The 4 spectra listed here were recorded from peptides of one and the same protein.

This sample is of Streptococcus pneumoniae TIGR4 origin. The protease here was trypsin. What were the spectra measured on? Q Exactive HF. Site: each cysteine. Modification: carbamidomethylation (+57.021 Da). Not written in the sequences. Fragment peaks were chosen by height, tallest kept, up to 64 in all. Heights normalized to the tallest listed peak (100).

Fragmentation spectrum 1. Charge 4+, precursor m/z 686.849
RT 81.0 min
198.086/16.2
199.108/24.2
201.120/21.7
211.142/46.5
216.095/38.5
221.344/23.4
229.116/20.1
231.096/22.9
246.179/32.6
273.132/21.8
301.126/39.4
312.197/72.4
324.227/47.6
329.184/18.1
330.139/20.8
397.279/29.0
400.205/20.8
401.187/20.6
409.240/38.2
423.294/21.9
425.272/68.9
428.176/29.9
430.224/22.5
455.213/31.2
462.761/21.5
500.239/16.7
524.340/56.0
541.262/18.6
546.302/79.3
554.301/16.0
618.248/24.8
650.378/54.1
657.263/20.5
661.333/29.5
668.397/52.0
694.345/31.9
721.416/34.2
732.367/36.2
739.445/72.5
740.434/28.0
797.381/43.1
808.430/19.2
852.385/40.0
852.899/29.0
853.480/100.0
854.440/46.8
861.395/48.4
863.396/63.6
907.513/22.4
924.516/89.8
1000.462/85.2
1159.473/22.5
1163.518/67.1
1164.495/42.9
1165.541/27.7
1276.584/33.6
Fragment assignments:
198.09	int SQ-H2O
199.11	b2
211.14	int PL
216.10	int SQ
229.12	int VE
231.10	int ET
246.18	y2
273.13	int YH-CO
301.13	int YH
312.20	b3
324.23	int PLI
330.14	int SGAN
397.28	a4
409.24	y3
423.29	int PLIV
425.27	b4
524.34	b5
546.30	y4
650.38	b7-H2O
661.33	y5
668.40	b7
721.42	b8-H2O
732.37	y6
739.45	b8
852.39	y14-H2O++
852.90	y14-NH3++
853.48	b9
861.40	y14++
863.40	y7
924.52	b10
1000.46	y8
1163.52	y9
Possible peptides:
- TPLIVSGANAVETSQLYHMADHYVK (prob. 95%)

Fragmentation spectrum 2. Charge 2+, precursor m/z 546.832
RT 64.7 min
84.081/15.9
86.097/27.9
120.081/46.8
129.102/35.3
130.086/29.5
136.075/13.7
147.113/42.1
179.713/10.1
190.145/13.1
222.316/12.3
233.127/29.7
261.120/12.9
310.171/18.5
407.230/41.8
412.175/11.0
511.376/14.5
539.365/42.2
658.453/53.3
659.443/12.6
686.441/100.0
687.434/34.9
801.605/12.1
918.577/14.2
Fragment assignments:
84.08	immonium K-NH3
86.10	immonium L/I
120.08	immonium F
129.10	y1-H2O
130.09	y1-NH3
136.08	immonium Y
147.11	y1
310.17	y2
407.23	y3
539.37	b5
686.44	b6
Possible peptides:
- RVLGLFPYK (prob. 99%)

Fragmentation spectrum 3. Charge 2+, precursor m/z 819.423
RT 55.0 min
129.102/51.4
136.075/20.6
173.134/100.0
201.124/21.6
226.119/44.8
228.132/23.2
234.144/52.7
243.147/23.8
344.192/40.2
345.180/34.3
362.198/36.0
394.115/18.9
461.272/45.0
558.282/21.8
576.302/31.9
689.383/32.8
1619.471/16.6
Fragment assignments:
129.10	y1-H2O
136.08	immonium Y
201.12	b2
228.13	int LN
234.14	y2
243.15	int NK
344.19	y3-H2O
345.18	y3-NH3
362.20	y3
461.27	y4
558.28	b5
576.30	y5
689.38	y6
Possible peptides:
- SLNKDDYIIDVQSK (prob. 99%)

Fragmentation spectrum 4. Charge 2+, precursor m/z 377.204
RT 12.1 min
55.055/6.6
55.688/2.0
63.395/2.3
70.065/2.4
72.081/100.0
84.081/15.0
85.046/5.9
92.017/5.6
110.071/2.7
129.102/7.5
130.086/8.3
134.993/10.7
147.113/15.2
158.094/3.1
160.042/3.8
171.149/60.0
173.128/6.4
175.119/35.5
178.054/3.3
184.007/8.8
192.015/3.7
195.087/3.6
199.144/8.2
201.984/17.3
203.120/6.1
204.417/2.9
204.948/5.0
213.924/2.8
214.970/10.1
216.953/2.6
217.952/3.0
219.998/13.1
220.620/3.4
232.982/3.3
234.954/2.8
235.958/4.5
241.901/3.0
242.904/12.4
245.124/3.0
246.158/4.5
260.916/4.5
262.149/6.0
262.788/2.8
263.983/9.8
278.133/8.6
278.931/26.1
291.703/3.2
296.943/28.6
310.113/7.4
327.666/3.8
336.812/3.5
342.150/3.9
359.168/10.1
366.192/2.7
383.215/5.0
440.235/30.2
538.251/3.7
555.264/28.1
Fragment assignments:
72.08	immonium V
110.07	immonium H
158.09	y1-NH3
171.15	a2
175.12	y1
195.09	int GH
199.14	b2
220.62	y4++
246.16	y2
278.13	y5++
310.11	int DGH
327.67	y6++
366.19	y3-NH3
383.22	y3
440.24	y4
555.26	y5
Possible peptides:
- VVDGHAR (prob. 99%)

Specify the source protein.
Protein translocase subunit SecA 1 (secA1, Q97PD6).

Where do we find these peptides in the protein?
RVLGLFPYK (75-83), TPLIVSGANAVETSQLYHMADHYVK (219-243), SLNKDDYIIDVQSK (244-257), VVDGHAR (639-645).

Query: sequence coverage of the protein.
The coverage comes to 55 of 837 residues, or 7%.